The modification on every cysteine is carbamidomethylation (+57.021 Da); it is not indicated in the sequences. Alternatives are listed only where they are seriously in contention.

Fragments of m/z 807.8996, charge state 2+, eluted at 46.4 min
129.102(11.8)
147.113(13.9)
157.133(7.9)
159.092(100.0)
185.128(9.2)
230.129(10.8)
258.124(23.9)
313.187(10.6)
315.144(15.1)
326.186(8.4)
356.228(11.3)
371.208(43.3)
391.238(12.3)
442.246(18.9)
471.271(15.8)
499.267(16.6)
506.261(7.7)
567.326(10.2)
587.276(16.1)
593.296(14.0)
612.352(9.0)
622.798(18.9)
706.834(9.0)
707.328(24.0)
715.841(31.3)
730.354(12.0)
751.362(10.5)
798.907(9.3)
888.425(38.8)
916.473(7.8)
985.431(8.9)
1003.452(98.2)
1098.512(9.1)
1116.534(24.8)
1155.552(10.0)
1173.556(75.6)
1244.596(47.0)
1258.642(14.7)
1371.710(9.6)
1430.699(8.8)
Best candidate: LAWAGLN(+0.98)GTHSDMLK
Chance of being right: 99%
Mods: deamidation on N7; Chemical formula: C71H111N19O22S; Calculated monoisotopic mass: 1613.7872 Da; Mass error: -1.6 ppm; Share of listed intensity explained: 87%; Measured neutral mass: 1613.785 Da
Peaks accounted for: 129.102 [y1-H2O] | 147.113 [y1] | 157.133 [a2] | 159.092 [imm W] | 185.128 [b2] | 230.129 [AW-CO internal] | 258.124 [AW internal] | 315.144 [WAG internal] | 371.208 [b3] | 391.238 [y3] | 442.246 [b4] | 471.271 [a5] | 499.267 [b5] | 506.261 [y4] | 587.276 [y11^2] | 593.296 [y5] | 612.352 [b6] | 622.798 [y12^2] | 706.834 [y13-H2O^2] | 707.328 [y13-NH3^2] | 715.841 [y13^2] | 730.354 [y6] | 751.362 [y14^2] | 888.425 [y8] | 1003.452 [y9] | 1116.534 [y10] | 1155.552 [y11-H2O] | 1173.556 [y11] | 1244.596 [y12]

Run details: The material is from Homo sapiens. Proteins were cut into peptides with trypsin. Fragmentation was done with HCD.